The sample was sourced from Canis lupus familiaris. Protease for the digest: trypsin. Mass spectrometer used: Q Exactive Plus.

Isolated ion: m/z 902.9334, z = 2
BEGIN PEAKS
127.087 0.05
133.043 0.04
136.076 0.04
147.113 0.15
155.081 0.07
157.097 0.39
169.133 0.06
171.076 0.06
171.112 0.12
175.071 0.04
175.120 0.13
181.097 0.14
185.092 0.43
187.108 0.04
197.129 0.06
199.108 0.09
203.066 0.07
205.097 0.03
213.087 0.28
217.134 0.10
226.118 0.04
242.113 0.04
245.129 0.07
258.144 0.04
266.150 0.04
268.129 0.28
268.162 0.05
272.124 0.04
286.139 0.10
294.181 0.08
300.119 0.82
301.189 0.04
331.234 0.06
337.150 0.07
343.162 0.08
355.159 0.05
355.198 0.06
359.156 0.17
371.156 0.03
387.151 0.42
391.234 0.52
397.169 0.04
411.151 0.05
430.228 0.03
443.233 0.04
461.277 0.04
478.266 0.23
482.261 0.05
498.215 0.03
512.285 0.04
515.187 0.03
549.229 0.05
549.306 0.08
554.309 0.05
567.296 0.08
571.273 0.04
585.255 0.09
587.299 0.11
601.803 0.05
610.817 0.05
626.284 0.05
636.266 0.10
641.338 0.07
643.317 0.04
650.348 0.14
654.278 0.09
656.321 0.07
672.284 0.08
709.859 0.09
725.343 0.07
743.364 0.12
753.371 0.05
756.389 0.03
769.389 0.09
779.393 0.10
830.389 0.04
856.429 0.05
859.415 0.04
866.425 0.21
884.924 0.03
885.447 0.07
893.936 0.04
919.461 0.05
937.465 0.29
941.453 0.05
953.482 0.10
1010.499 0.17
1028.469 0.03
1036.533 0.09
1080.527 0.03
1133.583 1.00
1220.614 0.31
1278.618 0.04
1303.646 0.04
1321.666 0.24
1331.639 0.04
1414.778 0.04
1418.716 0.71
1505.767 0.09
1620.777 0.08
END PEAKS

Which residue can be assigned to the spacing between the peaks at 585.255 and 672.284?
The gap comes to 87.029. The residue that fits is serine (S), residue mass 87.032.

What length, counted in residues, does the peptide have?
Number of residues: 18.

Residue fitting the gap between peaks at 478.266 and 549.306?
Taking the difference yields 71.040, in agreement with alanine (A), residue mass 71.037.

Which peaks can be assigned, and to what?
147.113 y1 +K, 294.181 y2 +F, 391.234 y3 +P, 478.266 y4 +S, 549.306 y5 +A, 650.348 y6 +T, 779.393 y7 +E, 866.425 y8 +S, 937.465 y9 +A, 1036.533 y10 +V, 1133.583 y11 +P, 567.296 y11²⁺, 1220.614 y12 +S, 610.817 y12²⁺, 1321.666 y13 +T, 1418.716 y14 +P, 709.859 y14²⁺, 753.371 y15²⁺ +S, 1620.777 y16 +D, 859.415 y17²⁺ +P, 185.092 b2 +SP, 300.119 b3 +D, 387.151 b4 +S, 585.255 b6 +PT, 672.284 b7 +S, 919.461 y9-H2O, 601.803 y12-H2O²⁺, 1303.646 y13-H2O, 654.278 b7-H2O, 157.097 a2, 272.124 a3, 359.156 a4, 893.936 prec-H2O²⁺, 169.133 internal-PV-CO, 171.112 internal-VA, 175.071 internal-DS-CO, 181.097 internal-PT-H2O, 197.129 internal-PV, 199.108 internal-PT, 203.066 internal-DS, 213.087 internal-PD, 217.134 internal-PF-CO, 245.129 internal-PF, 258.144 internal-VAS, 268.129 internal-SPT-H2O, 286.139 internal-SPT, 355.198 internal-SPVA, 397.169 internal-PDSP, 482.261 internal-PTSPV

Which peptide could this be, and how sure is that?
SPDSPTSPVASETASPFK
Match confidence: almost certain

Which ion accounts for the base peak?
The signal at m/z 1133.583 is annotated y11: the last 11 residues (PVASETASPFK), charge 1+.

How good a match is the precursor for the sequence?
Calculation gives m/z 902.9336, hence an error of -0.2 ppm.